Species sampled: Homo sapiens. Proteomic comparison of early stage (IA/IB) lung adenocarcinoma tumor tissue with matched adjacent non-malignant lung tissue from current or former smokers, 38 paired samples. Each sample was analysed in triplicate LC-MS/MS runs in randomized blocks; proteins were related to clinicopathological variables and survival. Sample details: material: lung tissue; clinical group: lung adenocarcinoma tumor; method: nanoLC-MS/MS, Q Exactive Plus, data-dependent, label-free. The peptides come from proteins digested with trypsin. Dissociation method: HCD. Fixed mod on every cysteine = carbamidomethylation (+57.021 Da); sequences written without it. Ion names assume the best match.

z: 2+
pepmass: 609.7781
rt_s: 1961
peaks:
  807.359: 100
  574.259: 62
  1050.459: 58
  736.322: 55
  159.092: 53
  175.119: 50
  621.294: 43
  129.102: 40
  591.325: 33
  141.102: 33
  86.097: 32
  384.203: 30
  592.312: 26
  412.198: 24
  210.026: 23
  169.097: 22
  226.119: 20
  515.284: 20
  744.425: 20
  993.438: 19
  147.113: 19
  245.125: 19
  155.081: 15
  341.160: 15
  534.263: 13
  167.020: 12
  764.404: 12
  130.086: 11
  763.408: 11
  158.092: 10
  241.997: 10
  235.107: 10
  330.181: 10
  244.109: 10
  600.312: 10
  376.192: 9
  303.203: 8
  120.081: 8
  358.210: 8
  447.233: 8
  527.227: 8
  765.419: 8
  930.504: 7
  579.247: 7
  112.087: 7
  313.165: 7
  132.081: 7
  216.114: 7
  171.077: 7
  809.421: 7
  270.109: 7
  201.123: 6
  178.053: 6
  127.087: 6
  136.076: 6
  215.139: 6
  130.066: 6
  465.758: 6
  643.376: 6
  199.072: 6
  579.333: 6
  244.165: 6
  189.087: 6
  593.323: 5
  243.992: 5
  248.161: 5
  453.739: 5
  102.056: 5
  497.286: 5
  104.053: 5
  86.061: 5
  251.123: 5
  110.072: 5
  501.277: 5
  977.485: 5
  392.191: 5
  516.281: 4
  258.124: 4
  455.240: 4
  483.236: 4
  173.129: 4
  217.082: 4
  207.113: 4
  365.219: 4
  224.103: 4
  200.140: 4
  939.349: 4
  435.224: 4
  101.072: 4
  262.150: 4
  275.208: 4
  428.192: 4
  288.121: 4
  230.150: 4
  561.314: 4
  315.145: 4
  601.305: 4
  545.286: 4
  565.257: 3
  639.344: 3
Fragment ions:
m/z 175.12: y1 +R
m/z 376.19: y4 +GSG
m/z 447.23: y5 +A
m/z 534.26: y6 +S
m/z 621.29: y7 +S
m/z 736.32: y8 +N[Deamidated]
m/z 807.36: y9 +A
m/z 993.44: y10 +W
m/z 1050.46: y11 +G
m/z 574.26: y12 2+ +P
m/z 169.10: b2 +AP
m/z 226.12: b3 +G
m/z 412.20: b4 +W
m/z 483.24: b5 +A
m/z 158.09: y1-NH3
m/z 565.26: y12-H2O 2+
m/z 141.10: a2
m/z 384.20: a4
m/z 455.24: a5
m/z 127.09: int. PG-CO
m/z 155.08: int. PG
m/z 216.11: int. GW-CO
m/z 244.11: int. GW
m/z 258.12: int. WA
m/z 315.15: int. GWA
m/z 341.16: int. PGW
m/z 527.23: int. PGWAN[Deamidated]
m/z 112.09: imm R-NH3
m/z 159.09: imm W
Assignment: APGWAN[Deamidated]SSAGSGR [0.98]
Elemental formula: C50H75N17O19; Calculated monoisotopic mass: 1217.5425 Da; Precursor mass error: -0.7 ppm; Matched intensity: 54%; From protein: Scavenger receptor cysteine-rich type 1 protein M130 (CD163, Q86VB7); Residues: 100-112